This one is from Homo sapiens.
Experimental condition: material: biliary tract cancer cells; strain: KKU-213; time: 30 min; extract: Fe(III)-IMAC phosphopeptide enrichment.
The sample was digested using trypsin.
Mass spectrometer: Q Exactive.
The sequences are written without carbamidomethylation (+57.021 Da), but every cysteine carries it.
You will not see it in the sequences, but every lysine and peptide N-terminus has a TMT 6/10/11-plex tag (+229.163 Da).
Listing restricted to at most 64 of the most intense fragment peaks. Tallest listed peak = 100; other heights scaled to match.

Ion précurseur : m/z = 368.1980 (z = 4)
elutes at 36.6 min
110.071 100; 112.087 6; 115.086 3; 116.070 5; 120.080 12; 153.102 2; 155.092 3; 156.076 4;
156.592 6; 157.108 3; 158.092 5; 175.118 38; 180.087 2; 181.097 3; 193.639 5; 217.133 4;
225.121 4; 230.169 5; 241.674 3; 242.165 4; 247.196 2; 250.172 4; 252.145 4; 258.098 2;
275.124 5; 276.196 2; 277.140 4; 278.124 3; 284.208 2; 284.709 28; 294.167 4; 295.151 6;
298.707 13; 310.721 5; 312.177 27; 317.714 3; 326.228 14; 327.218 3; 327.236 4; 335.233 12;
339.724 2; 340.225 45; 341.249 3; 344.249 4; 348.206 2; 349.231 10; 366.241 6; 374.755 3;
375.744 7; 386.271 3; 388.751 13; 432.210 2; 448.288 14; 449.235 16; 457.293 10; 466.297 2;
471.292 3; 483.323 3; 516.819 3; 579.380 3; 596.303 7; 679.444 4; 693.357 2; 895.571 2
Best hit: RPLT[Phospho]PFHHR
Reliability: 0.99
Mods: phosphorylation on T4
Chemical formula: C61[13C]4H102N20[15N]O16P
Precursor mass error: -1.8 ppm
Source protein: Mediator of RNA polymerase II transcription subunit 13 (MED13, Q9UHV7)
Location: 471-479
Taxon: Homo sapiens
Order not fixed by the main ion series: none
Annotation: 110.07 -> imm H, 112.09 -> imm R-NH3, 120.08 -> imm F, 156.59 -> y2++, 157.11 -> y1-H2O+, 158.09 -> y1-NH3+, 175.12 -> y1+, 193.64 -> b1++, 225.12 -> y3++, 230.17 -> tag ion, 242.17 -> b2++, 275.12 -> internal HH, 294.17 -> y2-H2O+, 295.15 -> y2-NH3+, 298.71 -> b3++, 312.18 -> y2+, 340.23 -> b4-H3PO4++, 386.27 -> b1+, 388.75 -> b5-H3PO4++, 432.21 -> y3-NH3+, 449.24 -> y3+, 466.30 -> b2-NH3+, 483.32 -> b2+, 579.38 -> b3-NH3+, 596.30 -> y4+, 679.44 -> b4-H3PO4+, 693.36 -> y5+